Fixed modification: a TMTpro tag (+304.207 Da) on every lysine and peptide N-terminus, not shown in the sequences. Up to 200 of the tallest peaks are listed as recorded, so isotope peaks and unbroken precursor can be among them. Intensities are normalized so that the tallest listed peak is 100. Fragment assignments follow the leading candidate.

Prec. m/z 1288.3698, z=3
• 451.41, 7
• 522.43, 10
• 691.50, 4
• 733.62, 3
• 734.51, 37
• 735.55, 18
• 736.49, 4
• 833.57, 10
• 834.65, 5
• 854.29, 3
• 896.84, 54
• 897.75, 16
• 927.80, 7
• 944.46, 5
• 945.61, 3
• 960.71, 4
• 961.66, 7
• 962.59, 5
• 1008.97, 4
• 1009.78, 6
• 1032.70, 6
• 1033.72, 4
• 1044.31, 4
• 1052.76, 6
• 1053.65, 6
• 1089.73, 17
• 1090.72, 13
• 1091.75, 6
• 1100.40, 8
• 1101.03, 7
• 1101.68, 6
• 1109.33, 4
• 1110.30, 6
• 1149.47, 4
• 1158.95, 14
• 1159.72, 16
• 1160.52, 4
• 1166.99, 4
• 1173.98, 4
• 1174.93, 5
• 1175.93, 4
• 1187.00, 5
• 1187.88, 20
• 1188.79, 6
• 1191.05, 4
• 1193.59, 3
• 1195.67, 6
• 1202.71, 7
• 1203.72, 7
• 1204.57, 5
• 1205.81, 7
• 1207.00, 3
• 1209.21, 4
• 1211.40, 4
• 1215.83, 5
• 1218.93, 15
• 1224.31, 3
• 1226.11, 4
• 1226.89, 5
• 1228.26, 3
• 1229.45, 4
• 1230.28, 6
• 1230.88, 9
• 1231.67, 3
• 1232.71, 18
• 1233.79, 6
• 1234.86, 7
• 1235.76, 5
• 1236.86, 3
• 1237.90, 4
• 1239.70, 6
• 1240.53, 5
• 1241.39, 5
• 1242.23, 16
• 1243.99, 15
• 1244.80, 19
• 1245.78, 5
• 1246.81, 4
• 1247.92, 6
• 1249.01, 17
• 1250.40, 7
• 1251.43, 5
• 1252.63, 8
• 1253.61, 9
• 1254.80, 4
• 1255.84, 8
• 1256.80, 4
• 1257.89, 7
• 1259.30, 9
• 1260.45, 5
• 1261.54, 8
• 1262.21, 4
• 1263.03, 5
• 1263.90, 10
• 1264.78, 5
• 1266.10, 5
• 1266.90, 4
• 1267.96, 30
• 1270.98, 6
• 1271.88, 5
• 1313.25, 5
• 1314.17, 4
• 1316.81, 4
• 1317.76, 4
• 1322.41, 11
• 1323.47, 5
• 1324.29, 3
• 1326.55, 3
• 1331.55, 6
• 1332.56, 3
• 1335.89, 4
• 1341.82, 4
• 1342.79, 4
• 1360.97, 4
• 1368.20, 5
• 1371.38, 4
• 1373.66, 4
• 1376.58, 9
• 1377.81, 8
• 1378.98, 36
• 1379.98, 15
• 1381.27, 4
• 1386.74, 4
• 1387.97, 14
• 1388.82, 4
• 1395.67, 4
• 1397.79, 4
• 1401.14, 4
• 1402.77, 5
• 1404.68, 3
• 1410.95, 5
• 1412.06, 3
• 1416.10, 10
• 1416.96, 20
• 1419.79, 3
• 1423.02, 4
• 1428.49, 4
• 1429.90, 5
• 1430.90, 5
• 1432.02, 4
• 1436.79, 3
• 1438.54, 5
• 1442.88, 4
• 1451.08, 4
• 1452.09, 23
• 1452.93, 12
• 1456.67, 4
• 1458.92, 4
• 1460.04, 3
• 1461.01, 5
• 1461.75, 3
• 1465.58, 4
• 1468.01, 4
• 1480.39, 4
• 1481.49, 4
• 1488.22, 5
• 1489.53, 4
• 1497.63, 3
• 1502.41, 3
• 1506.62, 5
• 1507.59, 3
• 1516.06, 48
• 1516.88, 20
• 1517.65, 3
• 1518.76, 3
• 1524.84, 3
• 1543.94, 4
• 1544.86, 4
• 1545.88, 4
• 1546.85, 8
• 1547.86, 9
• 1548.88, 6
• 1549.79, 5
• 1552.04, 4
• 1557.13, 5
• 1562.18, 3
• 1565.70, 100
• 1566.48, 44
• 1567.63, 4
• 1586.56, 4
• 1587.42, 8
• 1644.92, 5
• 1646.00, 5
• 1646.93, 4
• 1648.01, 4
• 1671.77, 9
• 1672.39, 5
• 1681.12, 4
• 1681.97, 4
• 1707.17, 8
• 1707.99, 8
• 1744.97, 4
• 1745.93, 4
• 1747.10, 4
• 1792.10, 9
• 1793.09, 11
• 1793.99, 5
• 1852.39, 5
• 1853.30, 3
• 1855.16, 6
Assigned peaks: 451.41 -> y1 | 522.43 -> y2 | 734.51 -> y4 | 833.57 -> y5 | 961.66 -> y6 | 1032.70 -> y7 | 1089.73 -> y8 | 1202.71 -> y9 | 1376.58 -> y11 | 1546.85 -> y13 | 1158.95 -> b18^2 | 1187.88 -> b19^2 | 1243.99 -> b20^2 | 1387.97 -> b23^2 | 1416.10 -> b24^2 | 1452.09 -> b25^2 | 1516.06 -> b26^2 | 1565.70 -> b27^2 | 1671.77 -> b29^2 | 1322.41 -> b22-H2O^2 | 1378.98 -> b23-H2O^2 | 735.55 -> y4+i | 834.65 -> y5+i | 962.59 -> y6+i | 1033.72 -> y7+i | 1090.72 -> y8+i | 1547.86 -> y13+i
Best candidate: ASLDRPFTN(+0.98)LESAFYSIVGLSSLGAQVPDAK
How sure: likely, 65%
Runners-up: ASLDR(+0.98)PFTNLESAFYSIVGLSSLGAQVPDAK [long shot, 25%]
Taxon: Homo sapiens | Measured neutral mass: 3862.088 Da

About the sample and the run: Sample organism: Homo sapiens. Recorded for this sample: strain: HEK293T; material: cultured cells; extract: AHA-labelled newly synthesized proteins, streptavidin enrichment. Proteolysis: trypsin. Instrument: Orbitrap Fusion Lumos, CID. Low-resolution MS/MS; allow 0.5 m/z on fragment masses.